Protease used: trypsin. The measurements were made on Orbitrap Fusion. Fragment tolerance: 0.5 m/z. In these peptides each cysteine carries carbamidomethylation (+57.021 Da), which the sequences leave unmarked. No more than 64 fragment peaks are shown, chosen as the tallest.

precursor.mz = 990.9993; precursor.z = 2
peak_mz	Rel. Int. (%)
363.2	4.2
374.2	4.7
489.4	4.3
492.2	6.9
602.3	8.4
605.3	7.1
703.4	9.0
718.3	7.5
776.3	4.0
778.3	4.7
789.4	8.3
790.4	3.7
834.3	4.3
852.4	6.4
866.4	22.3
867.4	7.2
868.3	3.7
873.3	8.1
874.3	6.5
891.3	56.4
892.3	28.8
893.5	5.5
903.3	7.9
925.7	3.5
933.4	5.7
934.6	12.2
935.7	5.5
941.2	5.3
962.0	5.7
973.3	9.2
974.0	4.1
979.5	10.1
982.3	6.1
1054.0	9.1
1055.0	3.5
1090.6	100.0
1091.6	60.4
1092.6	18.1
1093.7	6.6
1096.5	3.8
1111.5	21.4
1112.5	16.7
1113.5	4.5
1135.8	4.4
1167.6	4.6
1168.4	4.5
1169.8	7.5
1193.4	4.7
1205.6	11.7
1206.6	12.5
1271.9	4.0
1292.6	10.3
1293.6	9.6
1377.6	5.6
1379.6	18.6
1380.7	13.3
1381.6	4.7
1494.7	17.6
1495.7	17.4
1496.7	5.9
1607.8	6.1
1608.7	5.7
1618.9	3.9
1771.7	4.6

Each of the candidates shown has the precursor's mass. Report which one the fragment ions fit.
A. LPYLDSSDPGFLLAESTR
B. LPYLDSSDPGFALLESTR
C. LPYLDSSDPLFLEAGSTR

B (LPYLDSSDPGFALLESTR). Matched b and y ion counts: 15 for A, 17 for B and 13 for C.

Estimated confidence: near certain
Annotation:
ion	m/z
y3+	363.2
b3+	374.2
y4+	492.2
b5+	602.3
y5+	605.3
y6+	718.3
b7+	776.3
y7+	789.4
y7+ isotope	790.4
b8-H2O+	873.3
b8+	891.3
b8+ isotope	892.3
y17++	934.6
y10+	1090.6
y10+ isotope	1091.6
y11+	1205.6
y12+	1292.6
y12+ isotope	1293.6
y13+	1379.6
y13+ isotope	1380.7
y14+	1494.7
y14+ isotope	1495.7
y15+	1607.8
y15+ isotope	1608.7
b15+	1618.9